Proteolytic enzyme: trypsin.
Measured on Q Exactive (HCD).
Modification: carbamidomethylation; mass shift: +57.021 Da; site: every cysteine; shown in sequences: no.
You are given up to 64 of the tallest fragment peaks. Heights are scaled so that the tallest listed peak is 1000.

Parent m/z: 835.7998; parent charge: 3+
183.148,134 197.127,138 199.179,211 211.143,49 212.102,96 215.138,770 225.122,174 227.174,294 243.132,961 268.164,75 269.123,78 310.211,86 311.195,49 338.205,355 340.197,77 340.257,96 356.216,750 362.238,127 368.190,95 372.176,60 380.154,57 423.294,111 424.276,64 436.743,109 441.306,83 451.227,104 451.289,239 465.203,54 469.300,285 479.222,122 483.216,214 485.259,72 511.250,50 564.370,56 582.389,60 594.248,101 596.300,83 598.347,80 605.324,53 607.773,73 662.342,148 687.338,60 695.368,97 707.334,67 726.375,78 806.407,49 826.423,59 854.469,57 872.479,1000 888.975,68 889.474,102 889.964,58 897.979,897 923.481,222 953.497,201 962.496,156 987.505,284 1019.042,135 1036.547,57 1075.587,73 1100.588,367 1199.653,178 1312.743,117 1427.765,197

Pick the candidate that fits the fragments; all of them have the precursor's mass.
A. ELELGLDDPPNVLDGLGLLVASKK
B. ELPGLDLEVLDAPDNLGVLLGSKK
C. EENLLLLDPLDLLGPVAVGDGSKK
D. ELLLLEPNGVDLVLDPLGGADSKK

Pick D, ELLLLEPNGVDLVLDPLGGADSKK.

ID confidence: confident
Ion assignments:
* 872.479 = y9+
* 243.132 = b2+
* 897.979 = y18++
* 215.138 = a2+
* 356.216 = b3+
* 1100.588 = y11+
* 338.205 = b3-H2O+
* 227.174 = internal-LL
* 469.300 = b4+
* 987.505 = y10+
* 451.289 = b4-H2O+
* 483.216 = internal-PNGVD
* 199.179 = internal-LL-CO
* 953.497 = y19-H2O++
* 1427.765 = y14+
* 1199.653 = y12+
* 225.122 = b2-H2O+
* 962.496 = y19++
* 662.342 = y7+
* 1019.042 = y20++
* 183.148 = internal-PL-CO
* 362.238 = y3+
* 1312.743 = y13+
* 436.743 = y9++
* 889.474 = y18-NH3++
* 340.257 = internal-LLL
* 212.102 = internal-PN
* 368.190 = internal-PNGV
* 596.300 = internal-PNGVDL
* 441.306 = a4+
* 269.123 = internal-PNG
* 268.164 = internal-PLG
* 1075.587 = y21++
* 888.975 = y18-H2O++
* 582.389 = b5+
* 854.469 = y9-H2O+
* 564.370 = b5-H2O+
* 605.324 = y6+
* 511.250 = internal-PLGGAD
* 211.143 = internal-PL